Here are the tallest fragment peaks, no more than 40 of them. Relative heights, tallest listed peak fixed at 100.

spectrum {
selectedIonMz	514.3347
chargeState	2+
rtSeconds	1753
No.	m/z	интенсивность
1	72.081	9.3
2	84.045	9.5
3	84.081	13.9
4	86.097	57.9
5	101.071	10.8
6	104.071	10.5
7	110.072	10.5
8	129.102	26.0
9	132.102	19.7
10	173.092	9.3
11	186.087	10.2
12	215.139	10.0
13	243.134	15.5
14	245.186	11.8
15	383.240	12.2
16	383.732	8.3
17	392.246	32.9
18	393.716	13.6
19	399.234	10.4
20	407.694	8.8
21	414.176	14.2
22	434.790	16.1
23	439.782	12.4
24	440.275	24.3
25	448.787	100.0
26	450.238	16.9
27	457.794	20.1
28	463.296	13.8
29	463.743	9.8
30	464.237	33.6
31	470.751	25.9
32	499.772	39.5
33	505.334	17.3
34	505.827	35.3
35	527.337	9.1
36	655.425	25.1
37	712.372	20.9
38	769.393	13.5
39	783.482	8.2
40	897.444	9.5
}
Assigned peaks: y1 (132.10), y2 (245.19), b5 (655.43), b6 (783.48), b6^2 (392.25), b7^2 (448.79), b6-H2O^2 (383.24), b6-NH3^2 (383.73), b7-H2O^2 (439.78), b7-NH3^2 (440.28), precursor-H2O^2 (505.33), precursor-NH3^2 (505.83), internal EI-CO (215.14), internal EI (243.13), internal REI (399.23), E-H2O immonium (84.05), K-NH3 immonium (84.08), L/I immonium (86.10), Q immonium (101.07)
Best hit: KREIKQLL 0.40; alternatively REIKKQLL 0.40

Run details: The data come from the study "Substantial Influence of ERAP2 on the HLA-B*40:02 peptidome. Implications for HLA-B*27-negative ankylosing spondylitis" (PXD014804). Taxonomy: Homo sapiens. The sample: strain: HMy2.C1R transfected with HLA-B*40:02; material: B lymphoblastoid cells; extract: HLA class I-bound peptides (W6/32 immunoaffinity, acid elution). Proteolytic digestion was not part of the sample preparation. The fragmentation method was HCD, and the measurements were made on Q Exactive.